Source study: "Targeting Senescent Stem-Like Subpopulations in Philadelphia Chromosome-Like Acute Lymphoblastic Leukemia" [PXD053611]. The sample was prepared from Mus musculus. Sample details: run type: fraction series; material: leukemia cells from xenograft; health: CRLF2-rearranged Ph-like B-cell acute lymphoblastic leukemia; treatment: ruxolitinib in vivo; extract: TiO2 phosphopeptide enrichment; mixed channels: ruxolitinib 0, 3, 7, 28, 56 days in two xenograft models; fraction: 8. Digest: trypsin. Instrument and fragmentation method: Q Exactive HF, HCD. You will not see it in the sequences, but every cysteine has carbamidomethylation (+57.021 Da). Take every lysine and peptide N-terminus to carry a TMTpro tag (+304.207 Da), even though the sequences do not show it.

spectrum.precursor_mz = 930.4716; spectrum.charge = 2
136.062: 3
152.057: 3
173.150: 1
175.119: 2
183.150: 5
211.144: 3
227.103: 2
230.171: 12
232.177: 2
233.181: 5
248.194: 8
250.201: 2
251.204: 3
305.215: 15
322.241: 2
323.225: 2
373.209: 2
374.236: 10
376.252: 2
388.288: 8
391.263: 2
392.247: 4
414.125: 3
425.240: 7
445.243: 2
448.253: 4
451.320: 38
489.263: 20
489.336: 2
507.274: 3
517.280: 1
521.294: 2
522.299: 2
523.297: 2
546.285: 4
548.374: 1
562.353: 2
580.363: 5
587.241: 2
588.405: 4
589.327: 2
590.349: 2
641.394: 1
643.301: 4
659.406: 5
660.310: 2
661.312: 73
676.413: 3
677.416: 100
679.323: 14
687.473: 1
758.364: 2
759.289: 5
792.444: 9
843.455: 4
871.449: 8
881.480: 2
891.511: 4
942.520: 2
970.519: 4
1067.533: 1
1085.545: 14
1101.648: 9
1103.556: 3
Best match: S(ph)DGDPIVDPEK - confident, 99%
Mods: phosphorylation on S1
Chemical formula: C65[13C]14H129N14[15N]4O30P
Monoisotopic mass: 1858.9211 Da
Explained intensity: 71%
Bond coverage: 7 of 10
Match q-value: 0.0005
Species: Mus musculus
Observed mass: 1858.929 Da
Residues whose order the peaks leave open: S1-D2, G3-D4, P5-I6
Assignments: 451.320 -> y1 +K | 580.363 -> y2 +E | 677.416 -> y3 +P | 792.444 -> y4 +D | 891.511 -> y5 +V | 1101.648 -> y7 +PI | 587.241 -> b2 +S(ph)D | 759.289 -> b4 +GD | 562.353 -> y2-H2O | 659.406 -> y3-H2O | 489.263 -> b2-H3PO4 | 546.285 -> b3-H3PO4 | 661.312 -> b4-H3PO4 | 758.364 -> b5-H3PO4 | 871.449 -> b6-H3PO4 | 970.519 -> b7-H3PO4 | 1085.545 -> b8-H3PO4 | 881.480 -> parent-H3PO4^2 | 183.150 -> int(PI-CO) | 211.144 -> int(PI) | 227.103 -> int(PE) | 425.240 -> int(DPIV) | 305.215 -> intact tag